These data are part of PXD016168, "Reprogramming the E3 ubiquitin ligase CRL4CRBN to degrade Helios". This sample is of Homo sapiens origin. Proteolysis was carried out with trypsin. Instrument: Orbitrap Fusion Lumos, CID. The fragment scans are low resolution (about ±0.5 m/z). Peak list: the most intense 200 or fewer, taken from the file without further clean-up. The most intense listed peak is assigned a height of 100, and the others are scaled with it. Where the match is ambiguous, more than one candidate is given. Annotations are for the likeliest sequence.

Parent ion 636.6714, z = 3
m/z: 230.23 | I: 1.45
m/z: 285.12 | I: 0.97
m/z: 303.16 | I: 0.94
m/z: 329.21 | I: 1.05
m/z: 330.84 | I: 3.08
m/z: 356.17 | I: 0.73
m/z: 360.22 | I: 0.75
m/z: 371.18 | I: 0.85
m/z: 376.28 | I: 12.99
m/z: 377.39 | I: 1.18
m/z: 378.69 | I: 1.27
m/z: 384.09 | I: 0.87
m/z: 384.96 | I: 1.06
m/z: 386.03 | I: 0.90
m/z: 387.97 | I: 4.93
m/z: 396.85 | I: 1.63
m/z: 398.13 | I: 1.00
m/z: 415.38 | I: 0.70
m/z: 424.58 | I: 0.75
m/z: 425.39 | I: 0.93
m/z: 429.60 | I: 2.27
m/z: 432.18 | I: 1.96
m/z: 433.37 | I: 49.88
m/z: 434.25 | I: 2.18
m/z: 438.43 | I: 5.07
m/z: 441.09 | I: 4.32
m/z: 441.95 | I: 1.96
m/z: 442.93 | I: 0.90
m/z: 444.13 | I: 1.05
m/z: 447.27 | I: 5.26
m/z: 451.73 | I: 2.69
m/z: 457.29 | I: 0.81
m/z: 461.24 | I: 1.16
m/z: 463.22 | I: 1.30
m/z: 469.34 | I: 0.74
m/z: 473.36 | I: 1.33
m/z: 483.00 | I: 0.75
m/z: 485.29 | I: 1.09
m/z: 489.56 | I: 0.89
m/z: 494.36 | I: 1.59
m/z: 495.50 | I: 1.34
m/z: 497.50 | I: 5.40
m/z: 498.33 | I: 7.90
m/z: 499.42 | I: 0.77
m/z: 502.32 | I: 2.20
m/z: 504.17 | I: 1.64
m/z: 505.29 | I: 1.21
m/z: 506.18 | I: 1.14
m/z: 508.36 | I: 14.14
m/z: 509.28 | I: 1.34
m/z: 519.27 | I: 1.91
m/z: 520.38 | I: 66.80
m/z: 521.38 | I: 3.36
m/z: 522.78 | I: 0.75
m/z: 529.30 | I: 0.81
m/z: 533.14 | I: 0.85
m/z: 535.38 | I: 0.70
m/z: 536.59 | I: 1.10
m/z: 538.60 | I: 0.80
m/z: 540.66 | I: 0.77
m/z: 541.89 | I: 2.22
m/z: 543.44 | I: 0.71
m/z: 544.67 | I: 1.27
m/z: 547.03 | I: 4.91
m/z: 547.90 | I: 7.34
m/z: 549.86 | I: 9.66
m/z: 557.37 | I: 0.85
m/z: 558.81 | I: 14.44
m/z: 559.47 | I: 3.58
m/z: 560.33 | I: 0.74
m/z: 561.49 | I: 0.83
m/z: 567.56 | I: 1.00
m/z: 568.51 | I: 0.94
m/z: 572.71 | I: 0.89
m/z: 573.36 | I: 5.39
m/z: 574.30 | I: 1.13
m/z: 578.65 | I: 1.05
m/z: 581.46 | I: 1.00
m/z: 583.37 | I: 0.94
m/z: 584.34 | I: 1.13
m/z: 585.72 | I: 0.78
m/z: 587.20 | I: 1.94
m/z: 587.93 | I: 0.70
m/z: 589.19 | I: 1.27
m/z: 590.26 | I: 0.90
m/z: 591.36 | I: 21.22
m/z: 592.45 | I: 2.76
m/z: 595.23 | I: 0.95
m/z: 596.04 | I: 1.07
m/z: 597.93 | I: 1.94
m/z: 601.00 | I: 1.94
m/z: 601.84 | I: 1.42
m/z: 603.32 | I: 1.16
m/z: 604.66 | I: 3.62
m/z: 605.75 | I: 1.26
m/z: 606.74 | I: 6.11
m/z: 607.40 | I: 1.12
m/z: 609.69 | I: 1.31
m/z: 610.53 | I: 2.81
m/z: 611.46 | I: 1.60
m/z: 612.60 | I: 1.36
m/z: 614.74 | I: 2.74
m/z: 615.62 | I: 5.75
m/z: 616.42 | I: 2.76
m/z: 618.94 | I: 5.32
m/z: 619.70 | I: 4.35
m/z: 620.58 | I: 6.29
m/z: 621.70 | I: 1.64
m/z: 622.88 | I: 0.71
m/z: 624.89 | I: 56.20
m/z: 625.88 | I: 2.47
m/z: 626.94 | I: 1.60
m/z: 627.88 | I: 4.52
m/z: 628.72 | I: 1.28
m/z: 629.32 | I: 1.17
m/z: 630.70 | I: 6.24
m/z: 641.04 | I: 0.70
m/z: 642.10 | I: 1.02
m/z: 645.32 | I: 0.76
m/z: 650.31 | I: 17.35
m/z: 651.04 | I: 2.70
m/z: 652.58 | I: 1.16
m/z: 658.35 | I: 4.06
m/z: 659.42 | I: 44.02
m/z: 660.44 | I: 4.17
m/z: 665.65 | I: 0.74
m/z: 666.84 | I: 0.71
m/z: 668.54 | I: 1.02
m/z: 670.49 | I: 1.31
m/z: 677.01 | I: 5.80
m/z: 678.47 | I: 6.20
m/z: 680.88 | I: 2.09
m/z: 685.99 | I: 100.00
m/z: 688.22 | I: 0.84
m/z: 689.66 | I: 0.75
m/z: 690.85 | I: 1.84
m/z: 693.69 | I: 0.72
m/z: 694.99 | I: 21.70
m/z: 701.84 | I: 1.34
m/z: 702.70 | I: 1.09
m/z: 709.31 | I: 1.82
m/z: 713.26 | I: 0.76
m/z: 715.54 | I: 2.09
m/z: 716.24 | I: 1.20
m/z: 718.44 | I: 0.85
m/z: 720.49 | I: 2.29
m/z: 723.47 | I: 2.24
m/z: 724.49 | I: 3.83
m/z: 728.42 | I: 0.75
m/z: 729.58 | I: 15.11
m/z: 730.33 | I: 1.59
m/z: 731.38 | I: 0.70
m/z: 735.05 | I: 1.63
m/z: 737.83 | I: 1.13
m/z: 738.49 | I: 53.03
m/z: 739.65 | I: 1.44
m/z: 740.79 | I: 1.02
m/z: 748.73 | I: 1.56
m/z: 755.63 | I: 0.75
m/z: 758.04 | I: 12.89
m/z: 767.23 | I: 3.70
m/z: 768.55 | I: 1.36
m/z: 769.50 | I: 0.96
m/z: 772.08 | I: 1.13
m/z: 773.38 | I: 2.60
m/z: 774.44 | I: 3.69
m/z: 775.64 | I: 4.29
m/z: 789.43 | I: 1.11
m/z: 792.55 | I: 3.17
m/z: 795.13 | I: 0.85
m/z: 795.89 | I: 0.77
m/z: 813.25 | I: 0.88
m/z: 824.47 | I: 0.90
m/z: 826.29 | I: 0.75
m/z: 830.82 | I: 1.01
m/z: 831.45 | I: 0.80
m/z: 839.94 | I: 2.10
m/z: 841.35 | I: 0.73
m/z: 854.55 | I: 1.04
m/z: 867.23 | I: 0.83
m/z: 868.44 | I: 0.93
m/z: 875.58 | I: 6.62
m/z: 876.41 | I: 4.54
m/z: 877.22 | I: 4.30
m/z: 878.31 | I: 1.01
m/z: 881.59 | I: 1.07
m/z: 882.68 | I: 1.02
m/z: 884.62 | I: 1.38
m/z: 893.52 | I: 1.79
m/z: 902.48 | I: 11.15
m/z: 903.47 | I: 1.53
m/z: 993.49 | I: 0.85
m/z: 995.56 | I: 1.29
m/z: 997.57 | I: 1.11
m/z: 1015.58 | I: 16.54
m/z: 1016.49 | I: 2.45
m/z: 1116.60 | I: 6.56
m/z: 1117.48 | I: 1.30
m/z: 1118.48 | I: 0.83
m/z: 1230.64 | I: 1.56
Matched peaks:
- y1, 376.28
- y2, 433.37
- y3, 520.38
- y4, 591.36
- y5, 678.47
- y6, 792.55
- y7^2, 447.27
- b4, 658.35
- b6, 902.48
- b7, 1015.58
- b7^2, 508.36
- b8, 1116.60
- b8^2, 558.81
- b10^2, 659.42
- b11^2, 694.99
- b12^2, 738.49
- y3-18, 502.32
- y4-18, 573.36
- y6-18, 774.44
- b8-18^2, 549.86
- b10-18^2, 650.31
- b11-18^2, 685.99
- b12-18^2, 729.58
- b13-18^2, 758.04
- y1 iso1, 377.39
- y2 iso1, 434.25
- y3 iso1, 521.38
- y4-18 iso1, 574.30
- y4 iso1, 592.45
- b6 iso1, 903.47
- b7 iso1, 1016.49
- b8 iso1, 1117.48
Candidate: [TMT6plex]-DELADEITNSASGK[TMT6plex] - 99%
Modified residues: a TMT 6/10/11-plex tag on the N-terminus and a TMT 6/10/11-plex tag on K14
Molecular formula: C74[13C]8H136N18[15N]2O31
Theoretical neutral mass: 1906.9889 Da
Matched intensity: 60%
Bonds covered: 9 of 13
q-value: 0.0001
From protein: Myosin-10 (MYH10, P35580)
Order not fixed by the main ion series: D1-A4, D5-E6